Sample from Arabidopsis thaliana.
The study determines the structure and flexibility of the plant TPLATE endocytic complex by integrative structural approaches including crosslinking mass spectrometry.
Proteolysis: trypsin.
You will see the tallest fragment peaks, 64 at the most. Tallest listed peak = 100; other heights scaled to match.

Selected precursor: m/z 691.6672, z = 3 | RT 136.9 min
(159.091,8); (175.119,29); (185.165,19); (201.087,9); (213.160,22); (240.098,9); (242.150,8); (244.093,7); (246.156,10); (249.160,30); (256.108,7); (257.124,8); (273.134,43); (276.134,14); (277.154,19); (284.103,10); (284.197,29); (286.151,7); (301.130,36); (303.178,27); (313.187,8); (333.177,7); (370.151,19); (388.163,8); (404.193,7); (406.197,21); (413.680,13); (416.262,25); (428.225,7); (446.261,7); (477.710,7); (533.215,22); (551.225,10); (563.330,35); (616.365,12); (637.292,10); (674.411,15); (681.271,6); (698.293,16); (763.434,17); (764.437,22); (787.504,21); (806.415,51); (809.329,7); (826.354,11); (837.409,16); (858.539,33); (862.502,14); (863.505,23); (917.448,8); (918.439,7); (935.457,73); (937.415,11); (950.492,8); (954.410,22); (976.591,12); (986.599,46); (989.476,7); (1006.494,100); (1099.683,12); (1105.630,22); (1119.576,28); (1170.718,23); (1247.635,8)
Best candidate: NWSYFQQLAEDQFIQR (confidence 99%)
Elemental formula: C95H133N25O28
Calculated mass: 2071.9752 Da
Explained intensity: 57%
Cleavages seen: 13 of 15
Neutral mass: 2071.980 Da
Order taken from the database: N1-W2, D11-Q12
Labelled peaks:
- 175.12: y1
- 303.18: y2
- 416.26: y3
- 563.33: y4
- 806.42: y6
- 935.46: y7
- 1006.49: y8
- 1119.58: y9
- 1247.64: y10
- 301.13: b2
- 388.16: b3
- 551.23: b4
- 698.29: b5
- 826.35: b6
- 954.41: b7
- 286.15: y2-NH3
- 917.45: y7-H2O
- 918.44: y7-NH3
- 989.48: y8-NH3
- 284.10: b2-NH3
- 370.15: b3-H2O
- 533.22: b4-H2O
- 681.27: b5-NH3
- 809.33: b6-NH3
- 273.13: a2
- 201.09: int AE
- 242.15: int QL
- 244.09: int DQ
- 257.12: int QQ
- 276.13: int FQ
- 313.19: int QLA
- 404.19: int FQQ
- 159.09: imm W